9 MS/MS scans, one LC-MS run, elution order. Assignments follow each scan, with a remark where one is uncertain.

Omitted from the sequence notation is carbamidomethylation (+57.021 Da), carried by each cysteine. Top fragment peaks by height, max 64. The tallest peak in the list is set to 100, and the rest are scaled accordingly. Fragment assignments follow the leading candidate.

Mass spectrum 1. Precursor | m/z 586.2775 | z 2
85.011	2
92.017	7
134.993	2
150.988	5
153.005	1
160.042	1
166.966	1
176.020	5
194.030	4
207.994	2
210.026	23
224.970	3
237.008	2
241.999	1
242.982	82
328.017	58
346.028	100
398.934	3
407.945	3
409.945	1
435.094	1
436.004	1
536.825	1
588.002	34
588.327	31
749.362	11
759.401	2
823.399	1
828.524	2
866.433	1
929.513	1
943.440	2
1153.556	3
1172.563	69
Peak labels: 749.362 (y_7), 943.440 (y_9)
Potential peptides:
#1 LDGHGGELMSR	60%

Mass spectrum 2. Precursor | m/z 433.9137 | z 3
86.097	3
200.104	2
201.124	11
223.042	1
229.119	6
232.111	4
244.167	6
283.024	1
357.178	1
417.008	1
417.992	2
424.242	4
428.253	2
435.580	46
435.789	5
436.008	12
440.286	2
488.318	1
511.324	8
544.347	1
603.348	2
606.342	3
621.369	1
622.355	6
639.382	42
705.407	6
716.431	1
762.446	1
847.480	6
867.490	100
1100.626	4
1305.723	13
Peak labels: 1100.626 (y_10), 86.097 (L/I immonium), 606.342 (y_11-NH3²⁺), 200.104 (b_2), 603.348 (y_5), 716.431 (y_6)
Potential peptides:
#1 AQAAEIIEQAKK	90%
Precursor mass error: -0.1 ppm
Explained intensity: 5%
Bonds covered: 3 of 11
Protein's organism: Pseudomonas fluorescens
Probable second peptide in the scan: DIQAPVPK (2+), giving 229.119 (b_2), 244.167 (y_2), 357.178 (b_3), 440.286 (y_4), 511.324 (y_5), 639.382 (y_6)

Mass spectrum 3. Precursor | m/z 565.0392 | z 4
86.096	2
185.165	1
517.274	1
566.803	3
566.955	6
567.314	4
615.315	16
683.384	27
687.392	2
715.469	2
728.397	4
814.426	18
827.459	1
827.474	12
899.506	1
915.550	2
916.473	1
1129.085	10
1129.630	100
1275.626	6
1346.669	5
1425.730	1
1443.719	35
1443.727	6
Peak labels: 1443.719 (y_14), 683.384 (b_6), 814.426 (b_7), 1275.626 (y_12), 1346.669 (y_13), 86.096 (L/I immonium), 517.274 (y_5)
Potential peptides:
#1 LRGQIDMPASASREEVEAAAR	50%
#2 LRGQIDMPATASREDVEAAAR	40%
More than one peptide fits the precursor and some of the fragments.

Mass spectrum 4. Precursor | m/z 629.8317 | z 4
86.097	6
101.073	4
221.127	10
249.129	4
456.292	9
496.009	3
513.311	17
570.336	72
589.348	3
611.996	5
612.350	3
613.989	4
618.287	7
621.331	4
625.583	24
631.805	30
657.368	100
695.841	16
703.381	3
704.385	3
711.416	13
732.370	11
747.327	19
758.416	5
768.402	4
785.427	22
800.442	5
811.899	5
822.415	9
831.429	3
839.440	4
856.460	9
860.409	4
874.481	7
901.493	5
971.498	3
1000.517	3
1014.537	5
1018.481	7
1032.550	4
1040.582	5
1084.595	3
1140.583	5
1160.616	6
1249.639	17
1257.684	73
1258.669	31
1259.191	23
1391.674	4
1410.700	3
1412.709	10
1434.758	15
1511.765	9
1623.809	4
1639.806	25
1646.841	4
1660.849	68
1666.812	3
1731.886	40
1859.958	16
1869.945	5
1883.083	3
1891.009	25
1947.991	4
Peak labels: 657.368 (y_7), 570.336 (y_6), 1660.849 (b_17), 1731.886 (b_18), 785.427 (y_8), 513.311 (y_5), 1859.958 (b_19), 1434.758 (b_15), 732.370 (b_8), 456.292 (y_4), 822.415 (b_17-NH3²⁺), 856.460 (y_9), 86.097 (L/I immonium), 768.402 (y_8-NH3), 839.440 (y_9-NH3), 589.348 (int(PAAIHV)), 971.498 (b_11)
Potential peptides:
#1 MSGASGKIPAAIHVNPEAQSGGPLAR	90%
Precursor mass error: +0.5 ppm
Explained intensity: 47%
Bonds covered: 9 of 25

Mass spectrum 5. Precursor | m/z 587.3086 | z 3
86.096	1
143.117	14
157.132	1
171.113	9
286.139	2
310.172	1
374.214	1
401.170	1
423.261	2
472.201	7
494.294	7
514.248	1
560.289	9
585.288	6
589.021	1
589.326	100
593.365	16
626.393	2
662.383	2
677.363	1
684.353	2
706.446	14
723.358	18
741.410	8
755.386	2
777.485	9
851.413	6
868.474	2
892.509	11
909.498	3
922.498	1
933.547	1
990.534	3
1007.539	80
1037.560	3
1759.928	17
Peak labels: 723.358 (y_5), 560.289 (y_4), 741.410 (b_7), 851.413 (y_6), 1037.560 (b_10), 909.498 (b_9), 626.393 (b_6), 374.214 (y_3), 86.096 (L/I immonium)
Potential peptides:
#1 VKVEGIDPAQYWAQR	90%
Precursor mass error: -0.8 ppm
Explained intensity: 14%
Bonds covered: 6 of 14

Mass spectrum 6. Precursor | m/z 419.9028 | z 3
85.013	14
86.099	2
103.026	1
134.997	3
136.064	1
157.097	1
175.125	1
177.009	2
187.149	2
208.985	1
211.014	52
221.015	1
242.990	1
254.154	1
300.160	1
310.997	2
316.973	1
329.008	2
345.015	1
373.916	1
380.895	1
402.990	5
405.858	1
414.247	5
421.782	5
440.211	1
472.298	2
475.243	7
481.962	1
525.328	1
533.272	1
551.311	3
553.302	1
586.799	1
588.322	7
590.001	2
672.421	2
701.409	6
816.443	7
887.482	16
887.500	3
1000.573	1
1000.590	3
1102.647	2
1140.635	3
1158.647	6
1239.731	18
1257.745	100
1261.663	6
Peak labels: 887.482 (y_7), 475.243 (y_3), 816.443 (y_6), 588.322 (y_4), 701.409 (y_5), 1158.647 (y_10), 1140.635 (y_10-H2O), 551.311 (y_9²⁺), 86.099 (L/I immonium), 1000.573 (y_8), 157.097 (b_2)
Potential peptides:
#1 VGTIADLIHYR	99%
Precursor mass error: -0.9 ppm
Explained intensity: 19%
Bonds covered: 8 of 10

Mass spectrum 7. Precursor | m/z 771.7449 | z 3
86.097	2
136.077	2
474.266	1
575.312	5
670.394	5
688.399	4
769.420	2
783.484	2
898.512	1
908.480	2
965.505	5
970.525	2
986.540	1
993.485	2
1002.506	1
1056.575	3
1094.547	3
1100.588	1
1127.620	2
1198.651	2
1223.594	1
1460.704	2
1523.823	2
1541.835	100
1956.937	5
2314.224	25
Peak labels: 670.394 (y_7), 1056.575 (y_11), 86.097 (L/I immonium), 1198.651 (y_13), 1127.620 (y_12), 970.525 (b_19²⁺), 783.484 (y_8), 1002.506 (b_9), 898.512 (y_9)
Potential peptides:
#1 MNKSELIDAIAASADIPKAAAGR	90%
Precursor mass error: -1.3 ppm
Explained intensity: 11%
Bonds covered: 8 of 22
Probable second peptide in the scan: LIGAPPGYVGYEEGGYLTEAVR (3+), giving 474.266 (y_4), 575.312 (y_5), 688.399 (y_6), 769.420 (b_8), 908.480 (y_8), 965.505 (y_9), 1094.547 (y_10), 1223.594 (y_11), 1460.704 (b_15), 1956.937 (y_18)

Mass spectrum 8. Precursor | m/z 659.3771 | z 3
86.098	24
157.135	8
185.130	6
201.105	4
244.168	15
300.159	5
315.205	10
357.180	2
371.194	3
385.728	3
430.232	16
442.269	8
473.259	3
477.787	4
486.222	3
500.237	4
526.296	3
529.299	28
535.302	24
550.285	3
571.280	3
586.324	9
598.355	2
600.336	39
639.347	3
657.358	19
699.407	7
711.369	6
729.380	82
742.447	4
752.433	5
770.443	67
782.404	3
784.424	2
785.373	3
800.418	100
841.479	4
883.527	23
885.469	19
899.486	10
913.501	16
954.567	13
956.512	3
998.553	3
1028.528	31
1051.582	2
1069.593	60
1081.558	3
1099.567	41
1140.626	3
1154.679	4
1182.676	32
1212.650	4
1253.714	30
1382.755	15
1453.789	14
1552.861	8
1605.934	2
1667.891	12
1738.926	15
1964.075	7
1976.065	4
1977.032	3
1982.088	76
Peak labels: 800.418 (b_7), 770.443 (y_8), 1069.593 (b_10), 86.098 (L/I immonium), 535.302 (b_10²⁺), 899.486 (b_8), 699.407 (y_7), 711.369 (b_14²⁺), 752.433 (y_8-H2O), 782.404 (b_7-H2O), 998.553 (b_9), 526.296 (b_5-NH3), 639.347 (b_12²⁺), 385.728 (y_8²⁺), 1051.582 (b_10-H2O)
Potential peptides:
#1 VSSLRQEVVAHAGSAIVPR	90%
Precursor mass error: +6.7 ppm
Explained intensity: 33%
Bonds covered: 7 of 18
Protein's organism: Pseudomonas fluorescens

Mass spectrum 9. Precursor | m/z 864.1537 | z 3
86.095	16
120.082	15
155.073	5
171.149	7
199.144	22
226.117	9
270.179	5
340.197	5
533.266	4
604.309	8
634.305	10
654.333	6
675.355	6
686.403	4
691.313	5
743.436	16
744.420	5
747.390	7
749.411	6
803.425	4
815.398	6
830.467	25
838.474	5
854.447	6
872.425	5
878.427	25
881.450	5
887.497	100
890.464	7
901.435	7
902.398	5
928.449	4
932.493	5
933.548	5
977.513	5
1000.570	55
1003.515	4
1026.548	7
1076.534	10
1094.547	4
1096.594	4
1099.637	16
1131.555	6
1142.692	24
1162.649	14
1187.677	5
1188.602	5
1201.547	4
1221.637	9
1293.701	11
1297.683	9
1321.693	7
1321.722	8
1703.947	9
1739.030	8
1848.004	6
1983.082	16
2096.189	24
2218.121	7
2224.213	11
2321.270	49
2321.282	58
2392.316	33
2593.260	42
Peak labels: 887.497 (y_9), 2321.282 (y_21), 1000.570 (y_10), 2392.316 (y_22), 830.467 (y_8), 2096.189 (y_19), 199.144 (b_2), 86.095 (L/I immonium), 743.436 (y_7), 1983.082 (y_18), 1099.637 (y_11), 2224.213 (y_20), 1076.534 (b_10-NH3), 226.117 (int(PQ)), 1703.947 (b_15), 1739.030 (y_16), 171.149 (a_2), 1848.004 (b_17), 1187.677 (y_22-H2O²⁺), 270.179 (b_3), 686.403 (y_6)
Potential peptides:
#1 VVAPQIEDQLRELVLGSGGELVLR	90%
Precursor mass error: -3.8 ppm
Explained intensity: 54%
Bonds covered: 12 of 23
Protein's organism: Pseudomonas fluorescens

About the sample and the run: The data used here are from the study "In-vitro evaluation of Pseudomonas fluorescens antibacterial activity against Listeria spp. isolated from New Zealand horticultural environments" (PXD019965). Source organism: Pseudomonas fluorescens. The sample: material: cells; medium: BHI broth; time: 24 h growth; extract: whole-cell lysate, tryptic digest. Proteins were digested with trypsin. The experiment used TripleTOF 6600 as its mass spectrometer.